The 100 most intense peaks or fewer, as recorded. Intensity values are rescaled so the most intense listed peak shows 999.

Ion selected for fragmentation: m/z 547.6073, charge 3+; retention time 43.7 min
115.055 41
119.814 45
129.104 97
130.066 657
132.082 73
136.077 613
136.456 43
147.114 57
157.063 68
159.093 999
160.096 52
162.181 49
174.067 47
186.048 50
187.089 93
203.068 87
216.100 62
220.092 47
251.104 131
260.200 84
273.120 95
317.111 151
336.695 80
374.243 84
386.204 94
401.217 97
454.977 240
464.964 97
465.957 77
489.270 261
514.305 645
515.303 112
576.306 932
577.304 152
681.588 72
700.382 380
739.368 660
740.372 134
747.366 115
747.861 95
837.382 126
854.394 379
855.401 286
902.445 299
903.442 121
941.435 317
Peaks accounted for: 129.10 (y1-H2O), 136.08 (immonium Y), 147.11 (y1), 159.09 (immonium W), 160.10 (immonium W isotope), 203.07 (int(SD)), 216.10 (int(SQ)), 251.10 (int(YS)), 260.20 (y2), 273.12 (int(SQG)), 317.11 (int(SDN)), 374.24 (y3), 386.20 (int(SQGL)), 401.22 (b4), 489.27 (y4), 514.31 (b5), 576.31 (y5), 577.30 (y5 isotope), 700.38 (b6), 739.37 (y6), 740.37 (y6 isotope), 837.38 (y7-NH3), 854.39 (y7), 855.40 (y7 isotope), 902.45 (b8), 903.44 (b8 isotope), 941.44 (y8)
Interpretation: KSQGLWSDYSDNLK (99%)
Modifications: none; Molecular formula: C72H109N19O25; Calculated monoisotopic mass: 1639.7842 Da; Error: +9.7 ppm; Protein: Zinc finger protein 250 (ZNF250, P15622); Organism: Homo sapiens

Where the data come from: Species sampled: Homo sapiens. Protein digestion was performed with trypsin. Fragmentation technique: HCD.